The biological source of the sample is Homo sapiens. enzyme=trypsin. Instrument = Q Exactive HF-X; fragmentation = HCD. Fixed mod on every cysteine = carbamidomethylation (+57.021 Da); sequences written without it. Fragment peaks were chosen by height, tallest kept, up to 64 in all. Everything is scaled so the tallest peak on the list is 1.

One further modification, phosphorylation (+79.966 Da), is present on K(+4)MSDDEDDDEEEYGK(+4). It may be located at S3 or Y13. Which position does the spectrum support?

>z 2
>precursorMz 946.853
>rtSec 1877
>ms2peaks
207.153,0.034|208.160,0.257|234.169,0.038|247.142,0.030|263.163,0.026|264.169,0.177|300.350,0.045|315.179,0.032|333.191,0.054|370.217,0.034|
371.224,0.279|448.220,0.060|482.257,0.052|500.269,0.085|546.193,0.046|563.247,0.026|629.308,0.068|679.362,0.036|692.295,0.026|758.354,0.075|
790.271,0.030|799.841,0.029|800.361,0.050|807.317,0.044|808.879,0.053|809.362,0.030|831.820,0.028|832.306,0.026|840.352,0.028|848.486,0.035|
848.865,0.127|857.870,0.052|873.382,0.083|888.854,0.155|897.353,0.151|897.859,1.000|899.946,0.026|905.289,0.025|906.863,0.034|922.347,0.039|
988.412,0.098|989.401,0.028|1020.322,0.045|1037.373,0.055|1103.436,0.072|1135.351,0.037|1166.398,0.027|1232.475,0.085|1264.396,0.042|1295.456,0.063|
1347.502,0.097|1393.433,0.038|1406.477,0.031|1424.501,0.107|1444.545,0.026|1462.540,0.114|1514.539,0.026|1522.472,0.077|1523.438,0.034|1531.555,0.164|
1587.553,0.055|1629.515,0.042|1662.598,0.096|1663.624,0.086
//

The site that agrees with y3 at 371.224, y8 at 988.412 and y12 at 1462.540 is S3 and not Y13. Assigned site S3: K(+4)MS(ph)DDEDDDEEEYGK(+4).

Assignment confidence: 99%
Peak assignments: 897.859 p-H3PO4++ | 371.224 y3 | 208.160 y2 | 264.169 b2 | 1531.555 y13-H3PO4 | 1462.540 y12 | 1424.501 b12-H3PO4 | 988.412 y8 | 1347.502 y11 | 1662.598 y14-H3PO4 | 500.269 y4 | 1232.475 y10 | 873.382 y7 | 1522.472 b12 | 758.354 y6 | 1103.436 y9 | 629.308 y5 | 1295.456 b11-H3PO4 | 448.220 b4-H3PO4 | 1037.373 b9-H3PO4 | 1587.553 b13-H3PO4 | 333.191 b3-H3PO4 | 482.257 y4-H2O | 546.193 b4 | 1020.322 b8 | 807.317 b7-H3PO4 | 1264.396 b10 | 1629.515 y13 | 922.347 b8-H3PO4 | 1393.433 b11 | 1135.351 b9 | 790.271 b6 | 247.142 b2-NH3 | 1166.398 b10-H3PO4 | 563.247 b5-H3PO4 | 1444.545 y12-H2O | 692.295 b6-H3PO4 | 905.289 b7